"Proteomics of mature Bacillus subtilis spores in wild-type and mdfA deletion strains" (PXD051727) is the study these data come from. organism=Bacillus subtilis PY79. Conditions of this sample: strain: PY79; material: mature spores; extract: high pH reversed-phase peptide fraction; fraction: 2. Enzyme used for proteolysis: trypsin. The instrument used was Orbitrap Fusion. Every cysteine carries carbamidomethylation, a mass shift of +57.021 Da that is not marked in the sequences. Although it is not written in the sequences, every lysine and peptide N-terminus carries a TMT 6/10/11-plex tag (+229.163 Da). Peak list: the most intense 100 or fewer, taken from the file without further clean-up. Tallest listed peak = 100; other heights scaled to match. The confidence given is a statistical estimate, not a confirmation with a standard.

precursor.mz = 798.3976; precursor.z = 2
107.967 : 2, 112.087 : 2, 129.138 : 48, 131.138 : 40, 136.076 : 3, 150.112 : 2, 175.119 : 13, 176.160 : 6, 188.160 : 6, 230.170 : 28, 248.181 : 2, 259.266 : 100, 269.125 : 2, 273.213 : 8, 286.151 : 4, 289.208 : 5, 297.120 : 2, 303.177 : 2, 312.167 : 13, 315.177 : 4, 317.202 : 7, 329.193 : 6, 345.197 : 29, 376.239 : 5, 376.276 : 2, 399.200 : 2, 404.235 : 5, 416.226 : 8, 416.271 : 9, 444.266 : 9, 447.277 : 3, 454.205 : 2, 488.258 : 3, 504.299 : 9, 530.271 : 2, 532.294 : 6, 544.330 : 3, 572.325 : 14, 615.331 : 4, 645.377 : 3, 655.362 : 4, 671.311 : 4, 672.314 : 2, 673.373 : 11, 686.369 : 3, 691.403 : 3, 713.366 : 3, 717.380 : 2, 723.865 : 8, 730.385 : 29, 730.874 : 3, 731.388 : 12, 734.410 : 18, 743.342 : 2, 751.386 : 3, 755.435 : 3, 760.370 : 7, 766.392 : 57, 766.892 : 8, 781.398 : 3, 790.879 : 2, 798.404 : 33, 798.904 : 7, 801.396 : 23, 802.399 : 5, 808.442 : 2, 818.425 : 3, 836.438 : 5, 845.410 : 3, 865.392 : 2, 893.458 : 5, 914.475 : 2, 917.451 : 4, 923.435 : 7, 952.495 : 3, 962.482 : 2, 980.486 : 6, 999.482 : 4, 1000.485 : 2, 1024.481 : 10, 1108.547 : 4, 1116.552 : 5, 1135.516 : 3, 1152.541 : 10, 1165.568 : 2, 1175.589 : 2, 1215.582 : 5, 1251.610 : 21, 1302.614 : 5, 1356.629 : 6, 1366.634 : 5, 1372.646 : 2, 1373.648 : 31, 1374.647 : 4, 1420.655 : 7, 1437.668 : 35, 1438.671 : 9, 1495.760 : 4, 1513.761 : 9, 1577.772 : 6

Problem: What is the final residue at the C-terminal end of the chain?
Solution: R, arginine.

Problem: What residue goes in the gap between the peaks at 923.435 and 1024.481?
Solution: Observed 101.046, residue mass 101.048, matched to threonine (T).

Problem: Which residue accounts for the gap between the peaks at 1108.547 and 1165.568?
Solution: A gap of 57.021 fits glycine (G), residue mass 57.021.

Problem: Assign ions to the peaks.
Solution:
mz,ion
175.119,y1 +R
303.177,y2 +Q
488.258,y4 +GQ
760.370,y7 +GSQ
923.435,y8 +Y
1024.481,y9 +T
1152.541,y10 +Q
1251.610,y11 +V
345.197,b1 +D
444.266,b2 +V
572.325,b3 +Q
673.373,b4 +T
836.438,b5 +Y
893.458,b6 +G
980.486,b7 +S
1108.547,b8 +Q
1165.568,b9 +G
286.151,y2-17
743.342,y7-17
1135.516,y10-17
655.362,b4-18
818.425,b5-18
962.482,b7-18
317.202,a1
416.271,a2
544.330,a3
645.377,a4
808.442,a5
952.495,a7
798.404,p^2
112.087,imm. R-17
136.076,imm. Y
230.170,whole tag
129.138,tag reporter
131.138,tag reporter
798.904,p^2 13C

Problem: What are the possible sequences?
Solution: DVQTYGSQGQQR
How sure: high
Other contenders: none in contention

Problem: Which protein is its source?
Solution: DNA replication and repair protein RecF (recF, P05651), residues 278 to 289.

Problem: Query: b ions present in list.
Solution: b1, b2, b3, b4, b5, b6, b7, b8 and b9.

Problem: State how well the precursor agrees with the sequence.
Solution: Error in ppm: -6.0 (calculated m/z 798.4024).

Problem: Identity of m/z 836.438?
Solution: m/z 836.438: b5, the first 5 residues (DVQTY), charge 1+.